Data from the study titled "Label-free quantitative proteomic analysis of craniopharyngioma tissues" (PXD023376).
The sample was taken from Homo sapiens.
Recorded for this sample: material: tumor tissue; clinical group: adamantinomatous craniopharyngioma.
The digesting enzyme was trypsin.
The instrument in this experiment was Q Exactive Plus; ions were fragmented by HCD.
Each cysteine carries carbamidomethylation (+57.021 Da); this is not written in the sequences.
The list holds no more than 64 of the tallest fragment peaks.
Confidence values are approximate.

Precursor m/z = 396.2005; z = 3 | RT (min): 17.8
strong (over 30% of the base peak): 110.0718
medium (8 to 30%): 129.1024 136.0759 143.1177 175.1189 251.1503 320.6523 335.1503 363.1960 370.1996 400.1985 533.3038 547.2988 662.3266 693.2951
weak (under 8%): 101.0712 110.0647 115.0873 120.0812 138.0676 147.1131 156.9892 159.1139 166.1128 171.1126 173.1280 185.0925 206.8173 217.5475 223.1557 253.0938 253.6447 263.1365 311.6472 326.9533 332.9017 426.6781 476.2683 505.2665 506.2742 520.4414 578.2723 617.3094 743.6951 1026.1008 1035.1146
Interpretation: HLHHDAGIMR, 99%
Chemical formula: C50H79N19O13S | Theoretical neutral mass: 1185.5825 Da | Matched intensity: 60% | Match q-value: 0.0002 | Protein match: Golgin subfamily B member 1 (GOLGB1, Q14789) | Location: 2686-2695 | Precursor neutral mass: 1185.580 Da | Residues whose order the peaks leave open: H1-L2, G7-M9
Assignments:
ion	m/z
y1	175.1189
y4	476.2683
y5	547.2988
y6	662.3266
y7++	400.1985
b2	251.1503
b4++	263.1365
b5++	320.6523
b3-H2O	370.1996
b5-H2O++	311.6472
a2	223.1557
int GI-CO	143.1177
int GI	171.1126
int HD	253.0938
immonium H	110.0718